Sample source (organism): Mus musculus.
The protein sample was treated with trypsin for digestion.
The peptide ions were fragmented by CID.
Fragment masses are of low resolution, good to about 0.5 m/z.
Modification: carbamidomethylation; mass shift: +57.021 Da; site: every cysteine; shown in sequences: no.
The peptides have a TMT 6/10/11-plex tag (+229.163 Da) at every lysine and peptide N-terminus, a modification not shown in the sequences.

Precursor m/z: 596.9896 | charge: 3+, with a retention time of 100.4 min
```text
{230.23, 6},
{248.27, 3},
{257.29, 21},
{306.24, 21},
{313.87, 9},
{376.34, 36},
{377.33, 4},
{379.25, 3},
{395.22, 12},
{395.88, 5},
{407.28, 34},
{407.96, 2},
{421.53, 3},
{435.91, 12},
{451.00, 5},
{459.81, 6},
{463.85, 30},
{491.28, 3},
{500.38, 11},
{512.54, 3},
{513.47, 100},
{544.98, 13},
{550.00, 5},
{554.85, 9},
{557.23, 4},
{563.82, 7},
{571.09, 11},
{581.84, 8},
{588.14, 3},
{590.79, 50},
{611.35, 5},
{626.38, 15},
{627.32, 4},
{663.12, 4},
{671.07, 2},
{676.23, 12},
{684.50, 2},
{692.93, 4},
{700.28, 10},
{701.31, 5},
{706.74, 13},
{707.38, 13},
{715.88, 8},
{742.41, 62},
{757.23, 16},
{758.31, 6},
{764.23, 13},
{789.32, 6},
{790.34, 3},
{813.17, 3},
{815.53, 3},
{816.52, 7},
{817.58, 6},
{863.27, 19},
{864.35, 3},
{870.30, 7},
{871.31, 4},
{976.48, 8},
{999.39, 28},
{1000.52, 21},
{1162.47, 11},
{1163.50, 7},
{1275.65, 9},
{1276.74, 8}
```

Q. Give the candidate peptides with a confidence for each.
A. EAFVHIVTLEDMR
Probability: 0.99

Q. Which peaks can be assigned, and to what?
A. y_2 = 306.24 | y_4 = 550.00 | y_5 = 663.12 | y_6 = 764.23 | y_7 = 863.27 | y_8 = 976.48 | y_9(2+) = 557.23 | y_12(2+) = 715.88 | b_4 = 676.23 | b_5 = 813.17 | b_5(2+) = 407.28 | b_6(2+) = 463.85 | b_7(2+) = 513.47 | b_8(2+) = 563.82 | b_11(2+) = 742.41 | y_12-H2O(2+) = 706.74 | b_8-H2O(2+) = 554.85 | parent-H2O(3+) = 590.79 | y_7 M+1 = 864.35

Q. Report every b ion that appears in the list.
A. b4, b5, b6, b7, b8 and b11.

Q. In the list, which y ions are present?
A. y2, y4, y5, y6, y7, y8, y9 and y12.

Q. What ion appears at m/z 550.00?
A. m/z 550.00, ion y_4, the last 4 residues (EDMR), charge 1+.